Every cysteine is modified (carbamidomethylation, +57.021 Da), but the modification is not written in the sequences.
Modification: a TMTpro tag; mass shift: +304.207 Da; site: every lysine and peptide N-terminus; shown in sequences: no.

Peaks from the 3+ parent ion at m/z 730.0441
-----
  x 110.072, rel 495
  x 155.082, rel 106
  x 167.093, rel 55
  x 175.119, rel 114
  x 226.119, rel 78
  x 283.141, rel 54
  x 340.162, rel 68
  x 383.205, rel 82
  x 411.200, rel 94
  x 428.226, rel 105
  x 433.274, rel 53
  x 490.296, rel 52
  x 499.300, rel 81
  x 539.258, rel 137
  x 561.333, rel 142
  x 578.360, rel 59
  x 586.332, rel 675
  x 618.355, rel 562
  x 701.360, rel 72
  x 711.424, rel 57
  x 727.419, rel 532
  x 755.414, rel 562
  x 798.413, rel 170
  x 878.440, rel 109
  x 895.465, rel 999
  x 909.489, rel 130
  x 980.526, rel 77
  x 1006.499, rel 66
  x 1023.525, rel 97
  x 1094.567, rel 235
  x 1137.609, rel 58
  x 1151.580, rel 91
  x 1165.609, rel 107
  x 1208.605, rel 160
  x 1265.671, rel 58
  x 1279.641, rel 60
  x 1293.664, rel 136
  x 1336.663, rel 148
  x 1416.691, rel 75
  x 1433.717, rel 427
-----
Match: GAGAGHPGAGGAQPPDSPAGVR
Certainty: confident
Next best: none
Molecular formula: C86[13C]7H147N29[15N]2O30
Monoisotopic mass: 2187.1106 Da
Precursor error: -0.0 ppm
Share of listed intensity explained: 93%
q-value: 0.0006
Protein: Beta-1-syntrophin (SNTB1, Q13884)
Residues: 71-92
Interpreted peaks:
-----
  x 110.072, rel 495, assignment Imm-H
  x 155.082, rel 106, assignment int. PG
  x 167.093, rel 55, assignment none
  x 175.119, rel 114, assignment y1
  x 226.119, rel 78, assignment int. QP
  x 283.141, rel 54, assignment int. PGAG
  x 340.162, rel 68, assignment int. PGAGG
  x 383.205, rel 82, assignment none
  x 411.200, rel 94, assignment int. PGAGGA
  x 428.226, rel 105, assignment none
  x 433.274, rel 53, assignment b2
  x 490.296, rel 52, assignment b3
  x 499.300, rel 81, assignment y5
  x 539.258, rel 137, assignment none
  x 561.333, rel 142, assignment b4
  x 578.360, rel 59, assignment none
  x 586.332, rel 675, assignment y6
  x 618.355, rel 562, assignment b5
  x 701.360, rel 72, assignment y7
  x 711.424, rel 57, assignment none
  x 727.419, rel 532, assignment a6
  x 755.414, rel 562, assignment b6
  x 798.413, rel 170, assignment y8
  x 878.440, rel 109, assignment y20++
  x 895.465, rel 999, assignment y9
  x 909.489, rel 130, assignment b8
  x 980.526, rel 77, assignment b9
  x 1006.499, rel 66, assignment y10-NH3
  x 1023.525, rel 97, assignment y10
  x 1094.567, rel 235, assignment b11
  x 1137.609, rel 58, assignment a12
  x 1151.580, rel 91, assignment y12
  x 1165.609, rel 107, assignment b12
  x 1208.605, rel 160, assignment y13
  x 1265.671, rel 58, assignment a13
  x 1279.641, rel 60, assignment y14
  x 1293.664, rel 136, assignment b13
  x 1336.663, rel 148, assignment y15
  x 1416.691, rel 75, assignment y16-NH3
  x 1433.717, rel 427, assignment y16
-----

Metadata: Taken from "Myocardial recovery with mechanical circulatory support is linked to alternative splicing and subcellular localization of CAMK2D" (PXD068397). Taxon: Homo sapiens. Proteolytic enzyme: trypsin. Tandem mass spectra were obtained on Q Exactive HF-X. Charge deconvolution was applied to those fragments whose charge was readable.